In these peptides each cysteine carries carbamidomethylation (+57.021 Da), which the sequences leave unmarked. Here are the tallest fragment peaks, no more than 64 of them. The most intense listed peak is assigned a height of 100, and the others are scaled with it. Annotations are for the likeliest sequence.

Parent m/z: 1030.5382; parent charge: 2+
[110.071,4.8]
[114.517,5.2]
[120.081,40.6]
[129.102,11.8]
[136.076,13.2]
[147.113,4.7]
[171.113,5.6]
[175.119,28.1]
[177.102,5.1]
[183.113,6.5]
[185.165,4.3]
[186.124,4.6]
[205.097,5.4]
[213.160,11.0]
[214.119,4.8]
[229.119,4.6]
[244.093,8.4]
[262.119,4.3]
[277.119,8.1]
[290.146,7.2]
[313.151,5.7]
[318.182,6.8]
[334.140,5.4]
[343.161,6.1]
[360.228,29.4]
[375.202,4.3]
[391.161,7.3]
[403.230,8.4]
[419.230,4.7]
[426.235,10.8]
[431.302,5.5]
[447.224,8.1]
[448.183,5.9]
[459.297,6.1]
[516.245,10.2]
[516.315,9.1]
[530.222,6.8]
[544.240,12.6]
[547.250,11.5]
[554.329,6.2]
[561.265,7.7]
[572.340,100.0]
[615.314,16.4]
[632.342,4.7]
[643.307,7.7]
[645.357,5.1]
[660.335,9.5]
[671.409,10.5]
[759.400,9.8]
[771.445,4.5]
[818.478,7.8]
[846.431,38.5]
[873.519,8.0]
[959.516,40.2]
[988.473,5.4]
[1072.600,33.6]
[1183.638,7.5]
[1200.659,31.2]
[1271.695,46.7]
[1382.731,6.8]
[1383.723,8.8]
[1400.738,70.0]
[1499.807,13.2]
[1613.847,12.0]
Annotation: {"y1 +R": 175.119, "y2 +D": 290.146, "y3 +L": 403.230, "y4 +L": 516.315, "y5 +E": 645.357, "y6 +N": 759.400, "y7 +S": 846.431, "y8 +L": 959.516, "y9 +L": 1072.600, "y10 +Q": 1200.659, "y11 +A": 1271.695, "y12 +E": 1400.738, "y13 +V": 1499.807, "y14 +N": 1613.847, "b2 +IG": 171.113, "b3 +F": 318.182, "b4 +E": 447.224, "b5 +N": 561.265, "b6 +V": 660.335, "b9 +EAQ": 988.473, "y10-NH3": 1183.638, "y12-H2O": 1382.731, "y12-NH3": 1383.723, "b5-NH3": 544.240, "b6-NH3": 643.307, "a4": 419.230, "a6": 632.342, "GF-CO internal": 177.102, "NV-CO internal": 186.124, "GF internal": 205.097, "NV internal": 214.119, "VE internal": 229.119, "EN internal": 244.093, "FE internal": 277.119, "GFE internal": 334.140, "ENV internal": 343.161, "FEN internal": 391.161, "GFEN internal": 448.183, "imm F": 120.081}
Putative IDs:
1) IGFENVEAQLLSNELLDR: 0.99
Modified residues: none; Chemical formula: C90H146N24O31; Calculated monoisotopic mass: 2059.0586 Da; Mass error: +1.6 ppm; Explained intensity: 64%; Precursor neutral mass: 2059.062 Da; Order taken from the database: I1-G2

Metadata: The digesting enzyme was trypsin. Precursors were fragmented using HCD; instrument: Orbitrap Exploris 480.